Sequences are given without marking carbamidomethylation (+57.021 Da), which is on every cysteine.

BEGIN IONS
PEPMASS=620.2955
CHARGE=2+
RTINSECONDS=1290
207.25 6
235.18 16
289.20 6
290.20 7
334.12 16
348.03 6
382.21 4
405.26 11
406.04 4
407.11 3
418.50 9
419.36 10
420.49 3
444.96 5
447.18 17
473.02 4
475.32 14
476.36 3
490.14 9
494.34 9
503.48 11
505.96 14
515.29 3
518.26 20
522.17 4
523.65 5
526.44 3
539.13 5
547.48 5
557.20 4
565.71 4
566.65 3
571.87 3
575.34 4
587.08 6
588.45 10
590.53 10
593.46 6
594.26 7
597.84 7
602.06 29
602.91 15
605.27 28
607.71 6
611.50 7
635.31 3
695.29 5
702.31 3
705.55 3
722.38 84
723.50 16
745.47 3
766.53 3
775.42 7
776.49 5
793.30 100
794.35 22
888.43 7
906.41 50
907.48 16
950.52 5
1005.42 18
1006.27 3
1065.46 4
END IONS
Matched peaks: y2 +DR 290.20 | y4 +GQ 475.32 | y5 +C 635.31 | y6 +S 722.38 | y7 +A 793.30 | y8 +I 906.41 | y9 +V 1005.42 | y9(2+) 503.48 | b2 +YA 235.18 | b3 +V 334.12 | b4 +I 447.18 | b5 +A 518.26 | b6 +S 605.27 | b9 +CGQ 950.52 | b10 +D 1065.46 | y8-H2O 888.43 | y9-H2O(2+) 494.34 | y4+i 476.36 | y6+i 723.50 | y7+i 794.35 | y8+i 907.48 | y9+i 1006.27
Peptide call: YAVIASCGQDR (firm, 99%)
Monoisotopic mass: 1238.5714 Da | Mass error: +4.1 ppm | Explained intensity: 64% | Bonds covered: 8 of 10 | From protein: Protein transport protein Sec13, putative (Tb10.61.2630, Q388I4) | Taxon: Trypanosoma brucei | Observed mass: 1238.576 Da | Order not shown by the fragments: Y1-A2, G8-Q9

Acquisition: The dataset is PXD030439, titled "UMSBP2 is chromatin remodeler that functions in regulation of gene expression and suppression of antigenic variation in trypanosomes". Sampled organism(s): Trypanosoma brucei. Conditions of this sample: material: cell lysate; treatment: affinity pull-down with TbUMSBP2 bait; extract: high-salt eluate, SDS-PAGE gel band, tryptic digest. Enzyme: trypsin. Instrument and fragmentation method: LTQ Orbitrap, CID. Fragments were measured at unit resolution, so match them within 0.5 m/z.